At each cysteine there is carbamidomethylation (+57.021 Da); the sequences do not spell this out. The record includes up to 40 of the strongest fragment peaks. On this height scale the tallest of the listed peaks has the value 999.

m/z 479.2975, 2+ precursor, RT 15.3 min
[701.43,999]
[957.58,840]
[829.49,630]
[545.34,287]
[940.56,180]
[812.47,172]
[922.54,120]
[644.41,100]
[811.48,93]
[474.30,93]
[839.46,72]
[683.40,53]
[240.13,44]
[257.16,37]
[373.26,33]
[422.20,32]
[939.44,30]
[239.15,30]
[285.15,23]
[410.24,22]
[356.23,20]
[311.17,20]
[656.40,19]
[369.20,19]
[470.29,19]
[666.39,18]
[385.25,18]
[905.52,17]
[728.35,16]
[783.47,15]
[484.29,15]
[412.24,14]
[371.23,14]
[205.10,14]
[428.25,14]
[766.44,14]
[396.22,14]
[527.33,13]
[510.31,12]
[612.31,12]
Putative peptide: KQGVATVVR, almost certain, 99%
Modified residues: none | Monoisotopic mass: 956.5767 Da | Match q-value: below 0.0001 | From protein: Large ribosomal subunit protein uL2 (rplB, B8H4D7) | Residues whose order the peaks leave open: none
Peak annotations:
b2-H2O: 239.15
b2-NH3: 240.13
b2: 257.16
QGV internal: 285.15
y3-NH3: 356.23
VATV internal: 371.23
y3: 373.26
b4-NH3: 396.22
p-H2O++: 470.29
y4: 474.30
b5: 484.29
y5-H2O: 527.33
y5: 545.34
y6: 644.41
b7-H2O: 666.39
y7: 701.43
b8-NH3: 766.44
b8: 783.47
y8-H2O: 811.48
y8-NH3: 812.47
y8: 829.49
p: 957.58

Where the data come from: The sample was sourced from Caulobacter vibrioides NA1000. Conditions of this sample: strain: NA1000; material: whole cells. Digested with trypsin. Spectrometer: timsTOF Pro.